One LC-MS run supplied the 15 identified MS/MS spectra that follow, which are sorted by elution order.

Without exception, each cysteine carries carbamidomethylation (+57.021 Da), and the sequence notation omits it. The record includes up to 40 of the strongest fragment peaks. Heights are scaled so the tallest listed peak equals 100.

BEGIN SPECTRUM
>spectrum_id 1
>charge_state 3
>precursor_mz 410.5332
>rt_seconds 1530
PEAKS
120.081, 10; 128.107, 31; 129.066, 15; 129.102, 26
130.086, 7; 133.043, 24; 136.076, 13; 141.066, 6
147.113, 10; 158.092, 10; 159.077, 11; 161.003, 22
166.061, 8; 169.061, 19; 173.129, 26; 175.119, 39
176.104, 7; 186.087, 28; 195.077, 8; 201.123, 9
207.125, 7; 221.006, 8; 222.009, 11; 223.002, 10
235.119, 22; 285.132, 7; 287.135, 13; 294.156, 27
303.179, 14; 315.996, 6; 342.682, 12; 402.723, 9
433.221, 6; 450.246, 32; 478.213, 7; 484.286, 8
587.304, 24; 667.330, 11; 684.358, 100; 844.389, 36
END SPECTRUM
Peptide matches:
#1 VTGQCPHFQR: 99%
Explained peaks:
y1 175.119
y2 303.179
y3 450.246
y4 587.304
y4^2 294.156
y5 684.358
y5^2 342.682
y6 844.389
b2 201.123
y1-NH3 158.092
y3-NH3 433.221
y5-NH3 667.330
y7-NH3^2 478.213
a2 173.129
int(TG-H2O) 141.066
int(TG) 159.077
int(GQ) 186.087
int(PH-CO) 207.125
int(PH) 235.119
int(TGQ) 287.135
Imm-F 120.081
Imm-C(cam) 133.043

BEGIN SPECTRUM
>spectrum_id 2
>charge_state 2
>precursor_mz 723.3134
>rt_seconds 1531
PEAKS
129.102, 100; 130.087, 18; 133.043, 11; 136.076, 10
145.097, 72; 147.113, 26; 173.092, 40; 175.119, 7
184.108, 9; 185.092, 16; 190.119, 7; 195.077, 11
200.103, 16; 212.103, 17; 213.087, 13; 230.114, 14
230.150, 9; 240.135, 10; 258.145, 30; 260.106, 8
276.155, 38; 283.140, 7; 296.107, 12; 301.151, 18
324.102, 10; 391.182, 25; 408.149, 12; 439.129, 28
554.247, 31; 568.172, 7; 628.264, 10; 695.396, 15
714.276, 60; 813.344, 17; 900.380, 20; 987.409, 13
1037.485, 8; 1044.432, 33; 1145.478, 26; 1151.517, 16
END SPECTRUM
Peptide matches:
#1 TAQTGSSVCYDEK: 99%
Explained peaks:
y1 147.113
y2 276.155
y3 391.182
y4 554.247
y5 714.276
y6 813.344
y7 900.380
y8 987.409
y9 1044.432
y10 1145.478
b2 173.092
b3 301.151
y1-H2O 129.102
y1-NH3 130.087
y2-H2O 258.145
y11-H2O^2 628.264
b3-H2O 283.140
a2 145.097
int(AQ) 200.103
int(QT-H2O) 212.103
int(QT) 230.114
int(VC) 260.106
int(CY-CO) 296.107
int(CY) 324.102
int(CYD) 439.129
int(CYDE) 568.172
Imm-C(cam) 133.043
Imm-Y 136.076

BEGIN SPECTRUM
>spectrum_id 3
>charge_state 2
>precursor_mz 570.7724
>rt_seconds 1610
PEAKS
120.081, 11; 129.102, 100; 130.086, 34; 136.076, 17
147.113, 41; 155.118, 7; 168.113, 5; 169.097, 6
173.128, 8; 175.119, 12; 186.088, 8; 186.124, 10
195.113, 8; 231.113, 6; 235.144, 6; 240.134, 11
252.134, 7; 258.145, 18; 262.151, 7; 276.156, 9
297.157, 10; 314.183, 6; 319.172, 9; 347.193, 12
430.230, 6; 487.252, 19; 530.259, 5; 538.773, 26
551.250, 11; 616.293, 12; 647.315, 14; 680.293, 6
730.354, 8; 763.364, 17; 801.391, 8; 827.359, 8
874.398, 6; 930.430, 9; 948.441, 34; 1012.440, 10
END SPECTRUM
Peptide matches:
#1 KGQFEGM[+15.9949]AEK: 99%
Explained peaks:
y1 147.113
y2 276.156
y3 347.193
y5 551.250
y6 680.293
y7 827.359
y9 1012.440
b2 186.124
b3 314.183
b6 647.315
y1-H2O 129.102
y1-NH3 130.086
y2-H2O 258.145
y4-CH4SO 430.230
y5-CH4SO 487.252
y6-CH4SO 616.293
y7-CH4SO 763.364
y9-CH4SO 948.441
b2-H2O 168.113
b2-NH3 169.097
b3-NH3 297.157
b7-CH4SO 730.354
b8-CH4SO 801.391
b9-CH4SO 930.430
parent-CH4SO^2 538.773
Imm-F 120.081

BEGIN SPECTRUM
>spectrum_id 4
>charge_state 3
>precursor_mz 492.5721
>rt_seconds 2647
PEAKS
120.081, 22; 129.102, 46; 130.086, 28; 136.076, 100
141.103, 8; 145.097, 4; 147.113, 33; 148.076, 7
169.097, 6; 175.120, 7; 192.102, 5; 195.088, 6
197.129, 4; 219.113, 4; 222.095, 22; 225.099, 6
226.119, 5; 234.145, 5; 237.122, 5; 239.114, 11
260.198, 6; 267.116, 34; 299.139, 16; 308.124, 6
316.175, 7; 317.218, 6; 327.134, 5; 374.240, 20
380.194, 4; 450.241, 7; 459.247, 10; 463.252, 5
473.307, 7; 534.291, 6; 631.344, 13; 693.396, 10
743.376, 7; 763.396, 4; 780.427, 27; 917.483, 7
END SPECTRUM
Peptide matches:
#1 MYYTHSGYVGGLK: 99%
Explained peaks:
y1 147.113
y2 260.198
y3 317.218
y4 374.240
y5 473.307
y7 693.396
y8 780.427
y9 917.483
y9^2 459.247
y1-H2O 129.102
y1-NH3 130.086
y8-NH3 763.396
y9-H2O^2 450.241
a2 267.116
int(HS) 225.099
int(TH) 239.114
int(YY-CO) 299.139
int(SGY) 308.124
int(YY) 327.134
Imm-Y 136.076

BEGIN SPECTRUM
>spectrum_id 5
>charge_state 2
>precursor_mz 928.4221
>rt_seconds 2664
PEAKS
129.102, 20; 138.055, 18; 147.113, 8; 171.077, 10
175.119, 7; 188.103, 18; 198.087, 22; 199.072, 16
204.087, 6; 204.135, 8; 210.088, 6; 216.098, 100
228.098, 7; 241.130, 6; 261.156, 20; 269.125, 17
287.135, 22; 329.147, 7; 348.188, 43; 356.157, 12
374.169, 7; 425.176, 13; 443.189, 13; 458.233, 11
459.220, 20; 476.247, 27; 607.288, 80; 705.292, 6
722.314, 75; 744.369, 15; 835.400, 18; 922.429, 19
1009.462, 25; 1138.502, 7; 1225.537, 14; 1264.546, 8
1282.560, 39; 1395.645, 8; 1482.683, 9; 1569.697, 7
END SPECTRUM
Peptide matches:
#1 NTASSLGSESSLDMQSGGK: 99%
Explained peaks:
y1 147.113
y2 204.135
y3 261.156
y4 348.188
y5 476.247
y6 607.288
y7 722.314
y8 835.400
y9 922.429
y10 1009.462
y11 1138.502
y12 1225.537
y13 1282.560
y14 1395.645
y15 1482.683
y16 1569.697
b2 216.098
b3 287.135
b4 374.169
y1-H2O 129.102
y5-H2O 458.233
y5-NH3 459.220
y7-NH3 705.292
y13-H2O 1264.546
b2-H2O 198.087
b2-NH3 199.072
b3-H2O 269.125
b4-H2O 356.157
b5-H2O 443.189
a2 188.103

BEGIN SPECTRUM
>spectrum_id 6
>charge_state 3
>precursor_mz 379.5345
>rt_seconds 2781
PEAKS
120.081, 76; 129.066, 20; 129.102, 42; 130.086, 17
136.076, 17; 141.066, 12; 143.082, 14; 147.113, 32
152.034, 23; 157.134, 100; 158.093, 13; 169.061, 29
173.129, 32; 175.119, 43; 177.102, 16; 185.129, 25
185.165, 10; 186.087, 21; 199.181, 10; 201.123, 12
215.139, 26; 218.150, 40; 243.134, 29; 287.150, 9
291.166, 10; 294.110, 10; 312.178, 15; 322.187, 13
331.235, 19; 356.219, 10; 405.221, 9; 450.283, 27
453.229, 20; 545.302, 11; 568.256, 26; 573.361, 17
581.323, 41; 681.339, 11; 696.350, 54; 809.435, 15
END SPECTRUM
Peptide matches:
#1 GQAALDMFRK: 99%
Explained peaks:
y1 147.113
y3 450.283
y4 581.323
y4^2 291.166
y5 696.350
y6 809.435
y6^2 405.221
b2 186.087
y1-H2O 129.102
y1-NH3 130.086
b2-NH3 169.061
a2 158.093
Imm-F 120.081

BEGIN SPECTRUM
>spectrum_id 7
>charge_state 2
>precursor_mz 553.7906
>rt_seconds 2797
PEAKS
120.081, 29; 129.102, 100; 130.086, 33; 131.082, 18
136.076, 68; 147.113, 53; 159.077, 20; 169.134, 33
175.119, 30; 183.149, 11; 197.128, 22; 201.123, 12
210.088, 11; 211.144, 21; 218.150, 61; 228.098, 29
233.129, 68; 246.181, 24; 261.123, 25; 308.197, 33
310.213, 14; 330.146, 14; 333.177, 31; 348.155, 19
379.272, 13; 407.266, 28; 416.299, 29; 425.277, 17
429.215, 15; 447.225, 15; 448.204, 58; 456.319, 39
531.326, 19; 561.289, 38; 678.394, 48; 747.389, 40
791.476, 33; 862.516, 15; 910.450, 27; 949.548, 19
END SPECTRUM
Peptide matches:
#1 VPYSVIDDAK: 99%
Explained peaks:
y1 147.113
y2 218.150
y3 333.177
y4 448.204
y5 561.289
y7 747.389
y8 910.450
b2 197.128
b4 447.225
y1-H2O 129.102
y1-NH3 130.086
y2-NH3 201.123
b4-H2O 429.215
a2 169.134
int(PY-CO) 233.129
int(PY) 261.123
int(PYS-H2O) 330.146
int(PYS) 348.155
Imm-Y 136.076

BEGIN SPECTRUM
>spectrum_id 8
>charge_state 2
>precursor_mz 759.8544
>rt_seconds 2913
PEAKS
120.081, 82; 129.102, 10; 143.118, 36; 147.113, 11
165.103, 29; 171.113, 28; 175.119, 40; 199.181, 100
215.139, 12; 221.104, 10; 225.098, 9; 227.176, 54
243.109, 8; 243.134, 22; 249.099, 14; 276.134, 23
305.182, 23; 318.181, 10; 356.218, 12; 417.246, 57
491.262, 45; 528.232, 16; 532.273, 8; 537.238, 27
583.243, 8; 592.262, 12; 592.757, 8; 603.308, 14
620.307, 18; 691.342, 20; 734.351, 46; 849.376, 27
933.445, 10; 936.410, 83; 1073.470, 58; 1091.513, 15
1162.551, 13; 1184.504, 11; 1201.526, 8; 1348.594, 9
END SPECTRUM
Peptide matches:
#1 AVFQHSDMADLER: 99%
Explained peaks:
y1 175.119
y3 417.246
y4 532.273
y5 603.308
y6 734.351
y7 849.376
y8 936.410
y9 1073.470
y9^2 537.238
y10 1201.526
y11 1348.594
b2 171.113
b3 318.181
y9-H2O^2 528.232
y10-NH3 1184.504
y10-H2O^2 592.262
y10-NH3^2 592.757
a2 143.118
int(LE-CO) 215.139
int(HS) 225.098
int(LE) 243.134
int(FQ) 276.134
Imm-F 120.081
Probably mixed in: ILEAGTNQAEWGTK, 2+, precursor 759.38. Ions: y1 147.113, b2 227.176, y3 305.182, b3 356.218, y4 491.262, y5 620.307, y6 691.342, y8 933.445, y10 1091.513, y11 1162.551

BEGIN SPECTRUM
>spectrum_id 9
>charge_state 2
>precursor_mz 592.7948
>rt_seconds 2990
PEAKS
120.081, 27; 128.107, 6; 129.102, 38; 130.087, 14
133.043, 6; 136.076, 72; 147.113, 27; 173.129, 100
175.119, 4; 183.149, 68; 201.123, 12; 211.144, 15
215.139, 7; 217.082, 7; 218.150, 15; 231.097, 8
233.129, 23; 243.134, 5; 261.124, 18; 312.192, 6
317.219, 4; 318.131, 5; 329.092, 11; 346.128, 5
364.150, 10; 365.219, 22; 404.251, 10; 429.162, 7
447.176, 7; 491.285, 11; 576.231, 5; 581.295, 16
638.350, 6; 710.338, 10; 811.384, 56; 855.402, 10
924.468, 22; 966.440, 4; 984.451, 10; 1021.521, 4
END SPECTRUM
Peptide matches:
#1 YPITESEFAK: 99%
Explained peaks:
y1 147.113
y2 218.150
y3 365.219
y5 581.295
y6 710.338
y7 811.384
y8 924.468
y9 1021.521
b2 261.124
y1-H2O 129.102
y1-NH3 130.087
y2-NH3 201.123
a2 233.129
int(PI-CO) 183.149
int(PI) 211.144
int(IT) 215.139
int(ES) 217.082
int(TE) 231.097
int(PIT) 312.192
int(TES) 318.131
int(SEF) 364.150
int(TESE) 447.176
Imm-F 120.081
Imm-Y 136.076

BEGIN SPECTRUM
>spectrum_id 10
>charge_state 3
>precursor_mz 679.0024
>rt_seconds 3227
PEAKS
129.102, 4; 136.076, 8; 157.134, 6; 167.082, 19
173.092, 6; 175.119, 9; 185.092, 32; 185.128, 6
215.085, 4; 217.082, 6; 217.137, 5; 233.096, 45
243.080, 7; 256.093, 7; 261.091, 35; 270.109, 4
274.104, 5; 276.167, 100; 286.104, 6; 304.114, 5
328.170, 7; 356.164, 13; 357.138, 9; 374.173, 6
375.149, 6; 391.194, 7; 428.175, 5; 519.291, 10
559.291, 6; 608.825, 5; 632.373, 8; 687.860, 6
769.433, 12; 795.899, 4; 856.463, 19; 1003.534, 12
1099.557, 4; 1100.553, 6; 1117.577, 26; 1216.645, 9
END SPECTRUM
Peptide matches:
#1 EMIATDSAVNFSHIKDTR: 99%
Explained peaks:
y1 175.119
y2 276.167
y3 391.194
y4 519.291
y5 632.373
y6 769.433
y7 856.463
y8 1003.534
y9 1117.577
y9^2 559.291
y10 1216.645
y10^2 608.825
y12^2 687.860
y14^2 795.899
b2 261.091
b3 374.173
y9-H2O 1099.557
y9-NH3 1100.553
b2-H2O 243.080
b3-H2O 356.164
a2 233.096
int(IA-CO) 157.134
int(AT) 173.092
int(IA) 185.128
int(TD) 217.082
int(DSA-H2O) 256.093
int(DSA) 274.104
int(TDS-H2O) 286.104
int(TDS) 304.114
int(ATDS) 375.149

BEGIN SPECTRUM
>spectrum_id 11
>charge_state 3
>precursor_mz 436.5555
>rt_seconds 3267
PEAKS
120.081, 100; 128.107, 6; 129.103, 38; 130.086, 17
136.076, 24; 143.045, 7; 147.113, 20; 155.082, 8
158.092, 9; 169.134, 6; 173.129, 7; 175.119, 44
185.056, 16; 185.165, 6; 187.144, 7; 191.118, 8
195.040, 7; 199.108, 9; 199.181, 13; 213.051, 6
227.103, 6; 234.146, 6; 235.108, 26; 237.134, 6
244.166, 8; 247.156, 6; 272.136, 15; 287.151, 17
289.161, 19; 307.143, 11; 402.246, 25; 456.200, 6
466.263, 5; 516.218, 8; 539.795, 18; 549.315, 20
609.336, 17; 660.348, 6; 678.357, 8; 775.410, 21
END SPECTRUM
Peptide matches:
#1 DNFRPEFLNR: 99%
Explained peaks:
y1 175.119
y2 289.161
y3 402.246
y4 549.315
y5 678.357
y6 775.410
y7^2 466.263
y8^2 539.795
y1-NH3 158.092
y2-NH3 272.136
y5-H2O 660.348
b2-NH3 213.051
b4-NH3 516.218
b5-NH3^2 307.143
int(PE-CO) 199.108
int(PE) 227.103
Imm-F 120.081

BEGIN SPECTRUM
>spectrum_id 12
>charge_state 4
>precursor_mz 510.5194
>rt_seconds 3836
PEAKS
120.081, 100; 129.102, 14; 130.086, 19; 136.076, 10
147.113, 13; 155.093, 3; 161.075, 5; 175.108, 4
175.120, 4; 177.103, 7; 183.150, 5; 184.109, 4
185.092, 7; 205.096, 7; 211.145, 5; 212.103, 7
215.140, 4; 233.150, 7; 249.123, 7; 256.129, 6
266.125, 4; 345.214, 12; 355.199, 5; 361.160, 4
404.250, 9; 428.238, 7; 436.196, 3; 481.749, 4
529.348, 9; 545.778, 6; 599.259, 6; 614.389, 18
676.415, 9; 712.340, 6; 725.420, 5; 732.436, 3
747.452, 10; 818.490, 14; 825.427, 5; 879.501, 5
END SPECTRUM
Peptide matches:
#1 FGMPNSHYLIHQPLSGIK: 90%
Explained peaks:
y1 147.113
y4 404.250
y6 614.389
y8 879.501
b2 205.096
y1-H2O 129.102
y1-NH3 130.086
y7-NH3 725.420
a2 177.103
int(PL-CO) 183.150
int(PN-CO) 184.109
int(PL) 211.145
int(PN) 212.103
int(HQ) 266.125
int(PLSG) 355.199
int(PNSH) 436.196
int(PNSHY) 599.259
int(PNSHYL) 712.340
Imm-F 120.081
Imm-Y 136.076

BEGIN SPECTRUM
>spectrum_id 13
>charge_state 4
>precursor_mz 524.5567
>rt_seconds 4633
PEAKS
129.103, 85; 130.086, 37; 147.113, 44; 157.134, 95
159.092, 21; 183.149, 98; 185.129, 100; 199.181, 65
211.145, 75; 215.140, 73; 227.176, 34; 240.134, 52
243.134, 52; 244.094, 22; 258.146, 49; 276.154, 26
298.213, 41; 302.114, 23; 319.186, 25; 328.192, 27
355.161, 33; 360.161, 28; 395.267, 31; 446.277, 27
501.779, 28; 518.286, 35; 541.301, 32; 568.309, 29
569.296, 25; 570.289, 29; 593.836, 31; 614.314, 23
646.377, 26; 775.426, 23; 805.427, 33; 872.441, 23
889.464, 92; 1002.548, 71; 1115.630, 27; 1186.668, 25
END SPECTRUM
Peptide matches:
#1 QKDTLPLIALINEKLEEK: 99%
Explained peaks:
y1 147.113
y2 276.154
y4 518.286
y5 646.377
y6 775.426
y7 889.464
y8 1002.548
y8^2 501.779
y9 1115.630
y10 1186.668
y10^2 593.836
y1-H2O 129.103
y1-NH3 130.086
y2-H2O 258.146
y7-NH3 872.441
b2-NH3 240.134
b3-NH3 355.161
b5-H2O 568.309
b5-NH3 569.296
int(IA-CO) 157.134
int(LP-CO) 183.149
int(IA) 185.129
int(LI-CO) 199.181
int(LP) 211.145
int(TL) 215.140
int(LI) 227.176
int(LE) 243.134
int(NE) 244.094
int(LIA) 298.213
int(PLIA) 395.267

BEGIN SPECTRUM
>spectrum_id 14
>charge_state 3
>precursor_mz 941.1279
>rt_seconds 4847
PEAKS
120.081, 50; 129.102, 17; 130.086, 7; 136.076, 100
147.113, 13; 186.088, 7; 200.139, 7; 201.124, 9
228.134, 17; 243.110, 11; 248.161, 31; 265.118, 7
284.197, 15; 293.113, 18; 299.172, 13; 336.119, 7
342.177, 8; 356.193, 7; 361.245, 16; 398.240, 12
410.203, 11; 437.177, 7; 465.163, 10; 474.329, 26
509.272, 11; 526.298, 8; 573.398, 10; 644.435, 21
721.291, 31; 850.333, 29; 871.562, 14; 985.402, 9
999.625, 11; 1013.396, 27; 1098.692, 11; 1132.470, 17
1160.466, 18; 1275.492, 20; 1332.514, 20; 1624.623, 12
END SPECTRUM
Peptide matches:
#1 YRDNGDEYFDGYEVVQNIAVLITK: 99%
Explained peaks:
y1 147.113
y2 248.161
y3 361.245
y4 474.329
y5 573.398
y6 644.435
y8 871.562
y9 999.625
y10 1098.692
b6 721.291
b7 850.333
b8 1013.396
b9 1160.466
b10 1275.492
b11 1332.514
b13 1624.623
y1-H2O 129.102
y1-NH3 130.086
a8 985.402
a9 1132.470
int(VQ-CO) 200.139
int(VQ) 228.134
int(QN) 243.110
int(EY-CO) 265.118
int(IAV) 284.197
int(EY) 293.113
int(NIA) 299.172
int(DGY) 336.119
int(VQN) 342.177
int(QNI) 356.193
int(NIAV) 398.240
int(GDEY) 465.163
Imm-F 120.081
Imm-Y 136.076

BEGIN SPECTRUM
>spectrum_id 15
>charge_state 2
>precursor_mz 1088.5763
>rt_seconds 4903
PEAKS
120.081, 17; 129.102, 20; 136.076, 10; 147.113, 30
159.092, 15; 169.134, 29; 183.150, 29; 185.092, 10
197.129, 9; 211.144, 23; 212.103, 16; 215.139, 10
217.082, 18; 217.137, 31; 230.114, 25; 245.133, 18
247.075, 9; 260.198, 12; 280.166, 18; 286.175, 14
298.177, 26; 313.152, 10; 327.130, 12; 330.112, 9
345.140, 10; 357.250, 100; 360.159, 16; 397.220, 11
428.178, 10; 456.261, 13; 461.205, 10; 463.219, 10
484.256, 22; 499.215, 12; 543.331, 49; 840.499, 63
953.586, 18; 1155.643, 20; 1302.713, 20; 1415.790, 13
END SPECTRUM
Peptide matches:
#1 LMDTQTALFSDIPSLWPIK: 99%
Explained peaks:
y1 147.113
y2 260.198
y3 357.250
y4 543.331
y7 840.499
y8 953.586
y10 1155.643
y11 1302.713
y12 1415.790
b2 245.133
b3 360.159
b4 461.205
y1-H2O 129.102
a2 217.137
int(IP-CO) 183.150
int(PS) 185.092
int(IP) 211.144
int(TQ-H2O) 212.103
int(DT) 217.082
int(TQ) 230.114
int(MD) 247.075
int(IPS-H2O) 280.166
int(TAL) 286.175
int(IPS) 298.177
int(DTQ-H2O) 327.130
int(DTQ) 345.140
int(LFSD) 463.219
int(PSLW) 484.256
Imm-F 120.081
Imm-W 159.092

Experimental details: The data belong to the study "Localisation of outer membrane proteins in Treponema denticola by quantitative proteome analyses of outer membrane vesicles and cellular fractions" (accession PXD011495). The biological source of the sample is Treponema denticola ATCC 35405. Conditions of this sample: strain: ATCC 35405. Digestion was done with trypsin. The measurements used Q Exactive as the mass spectrometer and HCD for fragmentation.